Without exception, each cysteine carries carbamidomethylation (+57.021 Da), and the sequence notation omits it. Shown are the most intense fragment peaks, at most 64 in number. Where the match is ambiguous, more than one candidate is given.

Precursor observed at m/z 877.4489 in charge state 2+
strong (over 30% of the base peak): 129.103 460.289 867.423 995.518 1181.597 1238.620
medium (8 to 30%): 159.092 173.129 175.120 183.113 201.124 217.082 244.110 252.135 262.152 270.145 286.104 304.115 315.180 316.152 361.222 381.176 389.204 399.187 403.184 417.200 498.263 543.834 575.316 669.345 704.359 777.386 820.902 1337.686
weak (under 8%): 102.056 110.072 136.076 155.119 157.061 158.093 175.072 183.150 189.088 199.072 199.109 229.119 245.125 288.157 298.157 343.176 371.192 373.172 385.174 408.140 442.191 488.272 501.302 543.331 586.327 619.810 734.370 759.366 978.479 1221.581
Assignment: LSSEVGWKYEDVVSR [90%]
Modifications: none | Formula: C78H120N20O26 | Calculated mass: 1752.8683 Da | Error: +8.5 ppm | Cleavages seen: 14 of 14 | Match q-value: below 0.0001 | Neutral mass: 1752.883 Da
Fragment ions: 867.423 [y7], 1238.620 [y10], 995.518 [y8], 460.289 [y4], 1181.597 [y9], 175.120 [y1], 575.316 [y5], 217.082 [internal SE], 704.359 [y6], 270.145 [b3-H2O], 201.124 [b2], 399.187 [b4-H2O], 417.200 [b4], 159.092 [imm(W)], 1337.686 [y11], 286.104 [internal SSE-H2O], 498.263 [y8++], 304.115 [internal SSE], 316.152 [internal SEV], 262.152 [y2], 173.129 [a2], 669.345 [y11++], 183.113 [b2-H2O], 361.222 [y3], 777.386 [y13++], 403.184 [internal SSEV], 820.902 [y14++], 315.180 [internal WK], 389.204 [a4], 244.110 [internal GW], 199.072 [internal SE-H2O], 245.125 [y2-NH3], 158.093 [y1-NH3], 619.810 [y10++], 136.076 [imm(Y)], 343.176 [internal VGW], 102.056 [imm(E)], 288.157 [b3], 189.088 [internal SE-CO], 157.061 [internal SS-H2O], 373.172 [internal SEVG], 229.119 [internal EV], 175.072 [internal SS], 759.366 [b7], 408.140 [internal YED]

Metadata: The sample under study is from Neurospora crassa. Sample conditions: strain: FGSC 2489; genotype: wild type; medium: Vogel's salts, pre-grown on 2% sucrose; treatment: cellobiose; dose: 0.5%; time: 2 minute. Protease used: trypsin. Acquisition was done on Q Exactive.